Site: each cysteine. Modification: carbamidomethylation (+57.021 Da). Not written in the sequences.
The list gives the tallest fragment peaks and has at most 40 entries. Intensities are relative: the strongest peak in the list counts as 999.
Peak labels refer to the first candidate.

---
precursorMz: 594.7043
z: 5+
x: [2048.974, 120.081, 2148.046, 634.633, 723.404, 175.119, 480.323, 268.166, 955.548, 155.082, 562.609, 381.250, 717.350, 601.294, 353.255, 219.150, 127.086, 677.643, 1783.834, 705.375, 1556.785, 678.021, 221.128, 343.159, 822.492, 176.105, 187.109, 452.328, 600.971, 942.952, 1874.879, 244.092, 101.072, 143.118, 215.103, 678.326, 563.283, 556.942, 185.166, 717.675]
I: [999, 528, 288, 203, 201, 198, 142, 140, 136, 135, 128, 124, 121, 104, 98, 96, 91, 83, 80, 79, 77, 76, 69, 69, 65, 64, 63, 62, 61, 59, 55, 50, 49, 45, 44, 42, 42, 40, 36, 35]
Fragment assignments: 101.07 is immonium Q, 120.08 is immonium F, 127.09 is a2+, 155.08 is b2+, 175.12 is y1+, 187.11 is internal DV-CO, 215.10 is internal DV, 244.09 is internal QD, 268.17 is b3+, 343.16 is internal VQD, 353.26 is a4+, 381.25 is b4+, 452.33 is a5+, 480.32 is b5+, 562.61 is y13+++, 634.63 is y15+++, 723.40 is b7+, 942.95 is y15-NH3++, 955.55 is y7+, 1556.79 is y12+, 1783.83 is y14-NH3+, 2048.97 is y16+, 2148.05 is y17+
Candidate sequences:
  GPLLVQDVVFTDEMAHFDRERIPER | almost certain
Theoretical neutral mass: 2968.4865 Da
Cleavages seen: 12 of 24
Order taken from the database: G1-P2, Q6-D7, T11-D12, M14-D18, R19-E24

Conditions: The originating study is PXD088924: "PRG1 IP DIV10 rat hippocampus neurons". Organism of origin: Rattus norvegicus. Conditions of this sample: material: primary hippocampal neurons, immunoprecipitate; time: 10 days in vitro. Digestion protease: trypsin. The experiment used Q Exactive HF-X as its mass spectrometer. Charge deconvolution was applied to those fragments whose charge was readable.